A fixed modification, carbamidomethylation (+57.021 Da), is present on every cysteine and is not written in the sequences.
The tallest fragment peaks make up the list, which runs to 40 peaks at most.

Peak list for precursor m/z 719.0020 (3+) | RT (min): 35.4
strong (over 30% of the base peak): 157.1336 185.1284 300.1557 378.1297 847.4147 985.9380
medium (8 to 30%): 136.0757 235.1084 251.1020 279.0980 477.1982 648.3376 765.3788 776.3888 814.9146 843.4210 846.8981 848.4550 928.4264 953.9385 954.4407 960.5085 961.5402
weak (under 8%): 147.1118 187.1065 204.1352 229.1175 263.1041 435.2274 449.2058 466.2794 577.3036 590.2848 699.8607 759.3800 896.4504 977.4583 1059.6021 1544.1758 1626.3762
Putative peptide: ALDYYM(+15.99)LRNGDTMEYRK (0.55); else ALDYYMLRNGDTM(+15.99)EYRK (0.30)
Positional isomers that this scan does not fully resolve.
Protein match: Talin-1 (TLN1, Q9Y490); Organism: Homo sapiens
Assignments, assuming the first:
mz,ion
147.1118,y1
466.2794,y3
846.8981,y13 2+
928.4264,y14 2+
985.9380,y15 2+
185.1284,b2
300.1557,b3
577.3036,y4-H2O
953.9385,y15-CH4SO 2+
157.1336,a2
229.1175,int(LD)
251.1020,int(DY-CO)
279.0980,int(DY)
136.0757,Y immonium
954.4407,y15-CH4SO 2+ 13C

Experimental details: The sample derives from Homo sapiens. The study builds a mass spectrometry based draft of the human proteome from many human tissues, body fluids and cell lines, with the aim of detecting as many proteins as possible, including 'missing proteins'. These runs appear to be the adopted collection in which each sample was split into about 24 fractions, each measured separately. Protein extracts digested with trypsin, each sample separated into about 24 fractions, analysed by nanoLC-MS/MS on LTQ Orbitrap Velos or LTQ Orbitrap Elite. enzyme=trypsin. The peptide ions were fragmented by HCD.